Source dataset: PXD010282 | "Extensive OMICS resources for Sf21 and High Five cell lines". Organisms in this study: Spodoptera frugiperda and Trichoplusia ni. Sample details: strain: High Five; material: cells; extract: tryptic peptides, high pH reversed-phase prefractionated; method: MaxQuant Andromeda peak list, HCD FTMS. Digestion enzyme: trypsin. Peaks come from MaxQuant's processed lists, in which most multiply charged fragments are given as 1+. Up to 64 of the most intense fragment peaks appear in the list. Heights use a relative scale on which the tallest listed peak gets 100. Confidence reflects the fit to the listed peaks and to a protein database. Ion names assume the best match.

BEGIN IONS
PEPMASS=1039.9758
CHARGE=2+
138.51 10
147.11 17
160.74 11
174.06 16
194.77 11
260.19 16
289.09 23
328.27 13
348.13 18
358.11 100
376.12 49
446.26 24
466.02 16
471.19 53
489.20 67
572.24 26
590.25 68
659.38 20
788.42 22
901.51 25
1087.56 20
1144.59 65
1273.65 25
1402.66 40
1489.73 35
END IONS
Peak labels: 147.11 = y1+, 174.06 = b1+, 260.19 = y2+, 289.09 = b2+, 348.13 = a3+, 358.11 = b3-H2O+, 376.12 = b3+, 446.26 = y4+, 471.19 = b4-H2O+, 489.20 = b4+, 572.24 = b5-H2O+, 590.25 = b5+, 659.38 = y6+, 788.42 = y7+, 901.51 = y8+, 1087.56 = y10+, 1144.59 = y11+, 1273.65 = y12+, 1402.66 = y13+, 1489.73 = y14+
Best candidate: (+42.01)-MDSITSEEGGEIENVDAIK [confident, 99%]
Modifications: acetylation on the N-terminus
Chemical formula: C85H139N21O37S
Backbone bonds with an ion: 15 of 18
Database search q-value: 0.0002
Protein: Uncharacterized protein LOC113492901 isoform X1 (LOC113492901, A0A7E5VDS4)
Position in protein: 95-113
Species: Trichoplusia ni
Measured neutral mass: 2077.937 Da